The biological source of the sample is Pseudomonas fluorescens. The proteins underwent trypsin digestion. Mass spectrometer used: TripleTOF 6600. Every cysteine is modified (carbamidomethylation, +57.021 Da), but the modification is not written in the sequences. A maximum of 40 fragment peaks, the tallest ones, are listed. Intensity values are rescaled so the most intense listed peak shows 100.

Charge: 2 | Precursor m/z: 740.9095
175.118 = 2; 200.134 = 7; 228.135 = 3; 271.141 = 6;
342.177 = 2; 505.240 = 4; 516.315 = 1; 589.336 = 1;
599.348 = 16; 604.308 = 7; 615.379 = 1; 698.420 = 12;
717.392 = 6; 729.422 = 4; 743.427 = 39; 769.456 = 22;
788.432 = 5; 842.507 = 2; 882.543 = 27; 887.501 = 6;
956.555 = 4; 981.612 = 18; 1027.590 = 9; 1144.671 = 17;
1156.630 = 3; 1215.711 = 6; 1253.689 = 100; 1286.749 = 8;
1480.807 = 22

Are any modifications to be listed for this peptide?
No reportable modification.

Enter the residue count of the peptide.
Residues: 13.

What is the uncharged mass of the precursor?
It is 1479.804 Da, since (m/z − 1.00728) × 2 gives that value.

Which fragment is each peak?
175.118 = y1, 228.135 = b2, 342.177 = int(NLN), 516.315 = y4, 615.379 = y5, 729.422 = y6, 842.507 = y7, 956.555 = y8, 1027.590 = y9, 1156.630 = y10, 1253.689 = y11, 1480.807 = parent

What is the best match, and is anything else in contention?
NIPEANLNVILDR
Conf.: almost certain
Alternative assignments: none